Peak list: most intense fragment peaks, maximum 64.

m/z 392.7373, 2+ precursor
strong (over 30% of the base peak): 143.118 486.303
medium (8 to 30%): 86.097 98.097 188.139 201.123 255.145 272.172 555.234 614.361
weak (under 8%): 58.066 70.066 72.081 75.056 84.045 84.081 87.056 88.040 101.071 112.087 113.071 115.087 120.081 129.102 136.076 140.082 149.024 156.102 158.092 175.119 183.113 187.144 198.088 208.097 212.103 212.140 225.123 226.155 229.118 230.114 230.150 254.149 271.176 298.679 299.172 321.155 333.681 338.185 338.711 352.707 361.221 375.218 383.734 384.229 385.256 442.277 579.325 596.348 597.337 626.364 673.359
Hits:
1. [Carbamidomethyl]-LAGTLPR (confidence 75%)
2. GLAGTPLR (confidence 15%)
Peak labels for the leading candidate:
70.07 → imm. P
86.10 → imm. L/I
112.09 → imm. R-17
143.12 → a1
158.09 → y1-17
175.12 → y1
212.10 → internal AGT-18
230.11 → internal AGT
255.15 → y2-17
271.18 → a3
272.17 → y2
298.68 → y6-18^2
299.17 → b3
383.73 → prec-18^2
385.26 → y3
486.30 → y4
596.35 → y6-18
597.34 → y6-17
614.36 → y6

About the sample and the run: enzyme=trypsin. Note that fragmentation was by HCD.